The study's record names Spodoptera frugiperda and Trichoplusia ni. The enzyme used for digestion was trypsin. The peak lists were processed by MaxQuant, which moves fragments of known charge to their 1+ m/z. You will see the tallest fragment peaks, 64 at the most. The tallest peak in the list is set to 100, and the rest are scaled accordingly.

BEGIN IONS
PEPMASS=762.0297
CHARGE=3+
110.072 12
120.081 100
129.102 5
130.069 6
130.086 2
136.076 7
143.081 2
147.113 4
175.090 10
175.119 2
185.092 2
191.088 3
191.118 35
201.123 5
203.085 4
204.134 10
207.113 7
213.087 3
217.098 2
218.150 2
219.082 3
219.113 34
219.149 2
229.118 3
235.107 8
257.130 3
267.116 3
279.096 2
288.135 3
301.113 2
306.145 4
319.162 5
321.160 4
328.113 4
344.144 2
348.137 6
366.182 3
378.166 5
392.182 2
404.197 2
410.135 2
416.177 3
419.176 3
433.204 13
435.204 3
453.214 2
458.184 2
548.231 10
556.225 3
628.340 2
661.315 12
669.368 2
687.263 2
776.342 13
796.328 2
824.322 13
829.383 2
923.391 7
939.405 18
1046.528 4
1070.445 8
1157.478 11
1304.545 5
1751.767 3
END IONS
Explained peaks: 147.113 = y1 | 218.150 = y2 | 669.368 = y6 | 1046.528 = y9 | 203.085 = b2 | 129.102 = y1-H2O | 130.086 = y1-NH3 | 201.123 = y2-NH3 | 175.090 = a2 | 110.072 = immonium H | 136.076 = immonium Y
Ranked matches:
* MAPDDLDMHVIYDVSHNIAK | 0.90
Chemical formula: C99H154N26O32S2
Mass error: +0.4 ppm
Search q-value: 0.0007
Precursor neutral mass: 2283.067 Da
Residues whose order the peaks leave open: M1-A2, P3-I11, Y12-V14, S15-I18